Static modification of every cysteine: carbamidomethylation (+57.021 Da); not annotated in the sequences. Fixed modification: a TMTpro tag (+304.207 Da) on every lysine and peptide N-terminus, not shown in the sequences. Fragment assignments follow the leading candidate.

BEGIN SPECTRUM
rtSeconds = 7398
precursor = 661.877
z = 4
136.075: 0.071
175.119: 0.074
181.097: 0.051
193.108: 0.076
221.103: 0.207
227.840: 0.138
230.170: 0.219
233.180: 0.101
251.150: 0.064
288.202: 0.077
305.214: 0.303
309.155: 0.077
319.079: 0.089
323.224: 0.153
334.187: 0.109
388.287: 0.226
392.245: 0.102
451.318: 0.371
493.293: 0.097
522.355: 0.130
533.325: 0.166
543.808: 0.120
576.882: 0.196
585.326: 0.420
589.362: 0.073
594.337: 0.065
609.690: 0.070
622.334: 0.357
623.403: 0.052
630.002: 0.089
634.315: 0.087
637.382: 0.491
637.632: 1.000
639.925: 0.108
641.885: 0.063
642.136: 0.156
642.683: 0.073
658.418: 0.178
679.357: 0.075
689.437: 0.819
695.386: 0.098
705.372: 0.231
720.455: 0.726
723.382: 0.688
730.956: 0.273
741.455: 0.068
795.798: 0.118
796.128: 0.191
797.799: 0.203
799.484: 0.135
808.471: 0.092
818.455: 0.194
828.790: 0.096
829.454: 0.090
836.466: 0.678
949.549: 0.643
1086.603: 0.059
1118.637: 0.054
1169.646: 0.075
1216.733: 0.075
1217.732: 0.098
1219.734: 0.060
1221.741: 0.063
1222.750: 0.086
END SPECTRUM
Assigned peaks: precursor-H3PO4 4+ iso1 at 637.632; y7 2+ at 689.437; y4 at 720.455; b4 at 723.382; b5 at 836.466; b6 at 949.549; precursor-H3PO4 4+ at 637.382; b8-H3PO4 2+ at 585.326; y1 at 451.318; b3 at 622.334; cleaved tag at 305.214; y8-H3PO4 2+ at 730.956; b4-H2O at 705.372; y5 2+ at 576.882; b5-H2O at 818.455; int(PQK) at 658.418; y9-H3PO4 2+ at 799.484; y2 at 522.355; b7 2+ at 543.808; b1 at 392.245; a4 at 695.386; b2 at 493.293; a5 at 808.471; int(HT[Phospho]) at 319.079; b8 2+ at 634.315; b8-H3PO4 at 1169.646; a3 at 594.337; int(LH) at 251.150; b7 at 1086.603; y3 at 623.403
Call: STETILHT[Phospho]PQKPTAK - near certain, 99%
Mods: phosphorylation on T8 | Protein match: DNA repair-scaffolding protein (SPIDR, Q14159) | Position in protein: 230-244 | Protein's organism: Homo sapiens | Order not fixed by the main ion series: P9-Q10

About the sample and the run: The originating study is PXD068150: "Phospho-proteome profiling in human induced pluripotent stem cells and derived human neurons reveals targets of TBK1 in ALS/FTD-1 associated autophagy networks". Sample: Homo sapiens. Sample conditions: method: TMTpro 18-plex, Orbitrap HCD MS2. Proteolysis was carried out with trypsin. Fragmentation = HCD.